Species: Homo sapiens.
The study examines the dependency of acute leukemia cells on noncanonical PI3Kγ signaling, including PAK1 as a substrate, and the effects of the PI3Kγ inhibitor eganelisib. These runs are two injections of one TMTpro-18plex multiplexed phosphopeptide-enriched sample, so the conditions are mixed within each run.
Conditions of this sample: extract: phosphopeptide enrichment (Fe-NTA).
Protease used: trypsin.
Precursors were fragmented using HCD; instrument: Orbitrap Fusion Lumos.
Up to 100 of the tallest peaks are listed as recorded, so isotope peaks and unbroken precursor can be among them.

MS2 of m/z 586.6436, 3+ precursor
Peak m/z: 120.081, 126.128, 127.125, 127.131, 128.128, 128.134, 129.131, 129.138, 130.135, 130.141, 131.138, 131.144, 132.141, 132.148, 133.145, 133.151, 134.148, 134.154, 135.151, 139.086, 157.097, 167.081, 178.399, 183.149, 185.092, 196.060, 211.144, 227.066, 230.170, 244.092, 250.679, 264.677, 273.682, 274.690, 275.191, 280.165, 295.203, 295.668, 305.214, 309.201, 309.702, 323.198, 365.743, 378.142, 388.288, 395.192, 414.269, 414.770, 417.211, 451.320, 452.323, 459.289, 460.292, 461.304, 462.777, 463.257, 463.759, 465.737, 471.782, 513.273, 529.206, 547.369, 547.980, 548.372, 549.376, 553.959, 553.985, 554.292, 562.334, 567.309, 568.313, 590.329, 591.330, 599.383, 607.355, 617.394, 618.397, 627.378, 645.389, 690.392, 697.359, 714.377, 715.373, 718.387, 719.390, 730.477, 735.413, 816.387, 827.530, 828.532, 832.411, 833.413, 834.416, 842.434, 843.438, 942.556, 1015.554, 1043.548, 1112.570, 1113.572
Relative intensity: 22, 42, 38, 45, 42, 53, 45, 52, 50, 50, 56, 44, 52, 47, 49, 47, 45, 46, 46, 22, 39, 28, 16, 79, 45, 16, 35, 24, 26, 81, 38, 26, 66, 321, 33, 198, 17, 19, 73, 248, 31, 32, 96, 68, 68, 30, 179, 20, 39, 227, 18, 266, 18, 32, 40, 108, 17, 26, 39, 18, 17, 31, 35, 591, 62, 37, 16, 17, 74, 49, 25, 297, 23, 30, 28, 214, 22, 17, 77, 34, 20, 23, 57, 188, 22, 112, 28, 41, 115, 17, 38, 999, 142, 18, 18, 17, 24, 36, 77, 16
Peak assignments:
| m/z | ion |
|---|---|
| 451.320 | y1 |
| 548.372 | y2 |
| 274.690 | y2^2 |
| 715.373 | y3 |
| 463.257 | y5^2 |
| 459.289 | b2 |
| 590.329 | b3 |
| 718.387 | b4 |
| 833.413 | b5 |
| 1043.548 | b7 |
| 617.394 | y3-H3PO4 |
| 697.359 | y3-H2O |
| 309.201 | y3-H3PO4^2 |
| 730.477 | y4-H3PO4 |
| 365.743 | y4-H3PO4^2 |
| 827.530 | y5-H3PO4 |
| 414.269 | y5-H3PO4^2 |
| 942.556 | y6-H3PO4 |
| 471.782 | y6-H3PO4^2 |
| 816.387 | b5-NH3 |
| 1112.570 | b8-H3PO4 |
| 562.334 | a3 |
| 690.392 | a4 |
| 1015.554 | a7 |
| 553.985 | precursor-H3PO4^3 |
| 183.149 | int PL-CO |
| 211.144 | int PL |
| 244.092 | int QD |
| 378.142 | int PLS(+79.97) |
| 305.214 | tag ion |
| 126.128 | tag reporter |
| 127.125 | tag reporter |
| 127.131 | tag reporter |
| 128.128 | tag reporter |
| 128.134 | tag reporter |
| 129.131 | tag reporter |
| 129.138 | tag reporter |
| 130.135 | tag reporter |
| 130.141 | tag reporter |
| 131.138 | tag reporter |
| 131.144 | tag reporter |
| 132.141 | tag reporter |
| 132.148 | tag reporter |
| 133.145 | tag reporter |
| 133.151 | tag reporter |
| 134.148 | tag reporter |
| 134.154 | tag reporter |
| 135.151 | tag reporter |
| 275.191 | y2^2+i |
| 309.702 | y3-H3PO4^2+i |
| 414.770 | y5-H3PO4^2+i |
| 452.323 | y1+i |
| 460.292 | b2+i |
| 463.759 | y5^2+i |
| 549.376 | y2+i |
| 591.330 | b3+i |
| 618.397 | y3-H3PO4+i |
| 719.390 | b4+i |
| 828.532 | y5-H3PO4+i |
| 834.416 | b5+i |
| 1113.572 | b8-H3PO4+i |
Putative peptide: (+304.21)-PGMQDPLS(+79.97)PK(+304.21)
Est. probability: 0.99
Modified residues: a TMTpro tag on the N-terminus, phosphorylation on S8 and a TMTpro tag on K10
Calculated mass: 1756.9080 Da
Share of listed intensity explained: 81%
Bonds covered: 7 of 9
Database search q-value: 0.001
Source protein: Retinoic acid-induced protein 1 (RAI1, Q7Z5J4)
Neutral mass: 1756.909 Da
Order taken from the database: P1-G2, P6-L7